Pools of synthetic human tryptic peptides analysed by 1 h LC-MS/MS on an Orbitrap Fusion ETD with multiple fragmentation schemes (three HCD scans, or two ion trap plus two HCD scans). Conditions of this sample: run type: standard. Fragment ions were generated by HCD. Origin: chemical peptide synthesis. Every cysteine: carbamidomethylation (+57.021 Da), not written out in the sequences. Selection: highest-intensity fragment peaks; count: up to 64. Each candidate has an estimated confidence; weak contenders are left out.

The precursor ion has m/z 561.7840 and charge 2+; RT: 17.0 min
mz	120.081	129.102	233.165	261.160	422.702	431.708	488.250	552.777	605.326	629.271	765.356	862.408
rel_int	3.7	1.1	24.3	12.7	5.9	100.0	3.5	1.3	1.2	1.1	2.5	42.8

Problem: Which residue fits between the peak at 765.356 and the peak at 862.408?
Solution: The interval measures 97.052 and matches proline (P), residue mass 97.053.

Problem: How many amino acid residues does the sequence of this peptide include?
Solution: Number of residues: 9.

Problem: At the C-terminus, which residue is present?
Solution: Residue: lysine (K).

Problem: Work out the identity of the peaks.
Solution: 605.326 -> y5+, 765.356 -> y6+, 862.408 -> y7+, 431.708 -> y7++, 488.250 -> y8++, 261.160 -> b2+, 129.102 -> y1-H2O+, 422.702 -> y7-H2O++, 629.271 -> b5-H2O+, 233.165 -> a2+, 552.777 -> p-H2O++, 120.081 -> Imm-F

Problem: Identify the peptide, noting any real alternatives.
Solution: FLPCENKSK [0.99]

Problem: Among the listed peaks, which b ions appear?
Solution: b2.

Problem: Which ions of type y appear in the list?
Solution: y5, y6, y7 and y8.